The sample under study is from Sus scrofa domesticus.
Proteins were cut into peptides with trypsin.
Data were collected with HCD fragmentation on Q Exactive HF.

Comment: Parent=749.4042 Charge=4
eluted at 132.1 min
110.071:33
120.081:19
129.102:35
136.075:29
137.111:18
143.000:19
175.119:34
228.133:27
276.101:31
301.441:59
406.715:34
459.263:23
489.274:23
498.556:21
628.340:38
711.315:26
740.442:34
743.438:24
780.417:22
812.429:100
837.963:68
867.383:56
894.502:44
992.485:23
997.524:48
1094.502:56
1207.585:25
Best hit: DSSHPETLINLIVLSQHLGKPPEVTNR
Assignment confidence: probable
Modifications: none | Calculated monoisotopic mass: 2993.5934 Da | Error: -1.9 ppm | Explained intensity: 57% | Bond coverage: 8 of 26 | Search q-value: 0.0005 | Measured neutral mass: 2993.588 Da | Residues whose order the peaks leave open: D1-L8, I9-N10, V13-L18, G19-K20, P21-E23, V24-N26
Fragment matches: imm(H) at 110.07, y(1) at 175.12, internal IN at 228.13, y(7)^2+ at 406.72, y(4) at 489.27, y(7) at 812.43, y(15)^2+ at 837.96, b(8) at 867.38, y(16)^2+ at 894.50, y(9) at 997.52, b(10) at 1094.50, b(11) at 1207.59